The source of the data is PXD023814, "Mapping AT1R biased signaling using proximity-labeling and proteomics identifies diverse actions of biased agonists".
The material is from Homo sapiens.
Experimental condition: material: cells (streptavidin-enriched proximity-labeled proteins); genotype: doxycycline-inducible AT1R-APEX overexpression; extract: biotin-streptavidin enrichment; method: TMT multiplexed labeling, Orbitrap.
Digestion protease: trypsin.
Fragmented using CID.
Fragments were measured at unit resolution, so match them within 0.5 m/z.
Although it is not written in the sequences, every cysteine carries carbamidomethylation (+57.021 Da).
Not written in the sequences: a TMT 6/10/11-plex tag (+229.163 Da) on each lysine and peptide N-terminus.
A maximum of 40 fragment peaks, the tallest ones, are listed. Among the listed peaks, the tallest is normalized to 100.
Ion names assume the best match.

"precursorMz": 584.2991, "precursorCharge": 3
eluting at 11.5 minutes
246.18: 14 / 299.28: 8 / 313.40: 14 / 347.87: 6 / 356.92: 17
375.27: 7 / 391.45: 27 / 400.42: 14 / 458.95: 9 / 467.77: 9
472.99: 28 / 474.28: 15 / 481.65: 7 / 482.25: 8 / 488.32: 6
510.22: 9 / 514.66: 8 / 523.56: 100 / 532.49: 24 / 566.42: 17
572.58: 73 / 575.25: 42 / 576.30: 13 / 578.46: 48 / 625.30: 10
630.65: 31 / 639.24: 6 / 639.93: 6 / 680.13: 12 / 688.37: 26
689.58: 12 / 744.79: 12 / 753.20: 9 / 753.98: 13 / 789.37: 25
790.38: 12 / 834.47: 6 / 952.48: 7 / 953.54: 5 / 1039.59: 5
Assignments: [(246.18, "y2"), (375.27, "y3"), (474.28, "y4"), (575.25, "y5"), (688.37, "y6"), (952.48, "y8"), (1039.59, "y9"), (488.32, "b2"), (625.30, "b3"), (313.40, "b3²⁺"), (356.92, "b4²⁺"), (400.42, "b5²⁺"), (481.65, "b6²⁺"), (532.49, "b7²⁺"), (639.24, "b9²⁺"), (753.20, "b11²⁺"), (467.77, "y8-H2O²⁺"), (472.99, "b6-H2O²⁺"), (523.56, "b7-H2O²⁺"), (789.37, "y7 or b12²⁺"), (578.46, "prec-H2O³⁺"), (576.30, "y5 M+1"), (953.54, "y8 M+1")]
First choice: EEHSSYTLTVEAR
Assignment confidence: 0.99
Formula: C72[13C]4H120N19[15N]O27
Calculated mass: 1749.8736 Da
Error: +1.0 ppm
Intensity explained: 63%
Backbone bonds with an ion: 10 of 12
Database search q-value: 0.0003
Protein match: Desmoglein-2 (DSG2, Q14126)
Protein positions: 230-242
Precursor neutral mass: 1749.875 Da